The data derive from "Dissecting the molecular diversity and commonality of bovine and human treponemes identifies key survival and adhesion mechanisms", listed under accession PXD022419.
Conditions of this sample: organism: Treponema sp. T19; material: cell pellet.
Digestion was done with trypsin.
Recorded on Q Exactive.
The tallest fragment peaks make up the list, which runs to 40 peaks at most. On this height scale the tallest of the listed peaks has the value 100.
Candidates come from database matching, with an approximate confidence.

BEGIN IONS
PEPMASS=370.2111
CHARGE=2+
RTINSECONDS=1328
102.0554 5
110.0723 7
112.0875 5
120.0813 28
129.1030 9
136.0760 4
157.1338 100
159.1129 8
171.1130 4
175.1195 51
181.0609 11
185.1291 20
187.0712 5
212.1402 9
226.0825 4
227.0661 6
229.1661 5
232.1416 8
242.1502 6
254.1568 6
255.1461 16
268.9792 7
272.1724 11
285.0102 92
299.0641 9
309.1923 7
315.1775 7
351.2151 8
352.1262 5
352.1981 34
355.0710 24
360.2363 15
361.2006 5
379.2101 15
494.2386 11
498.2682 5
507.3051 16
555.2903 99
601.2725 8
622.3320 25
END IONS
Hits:
- ALGEPPR 90%
PTMs: none
Elemental formula: C32H54N10O10
Theoretical neutral mass: 738.4024 Da
Precursor mass error: +7.0 ppm
Bond coverage: 4 of 6
Neutral mass: 738.408 Da
Order not shown by the fragments: A1-L2, E4-P5
Peak annotations:
y1	175.1195
y2	272.1724
y4	498.2682
y5	555.2903
b2	185.1291
b3	242.1502
y2-NH3	255.1461
y3-H2O	351.2151
y3-NH3	352.1981
a2	157.1338
p-H2O^2+	361.2006
internal-LG	171.1130
internal-GE	187.0712
immonium E	102.0554
immonium R-NH3	112.0875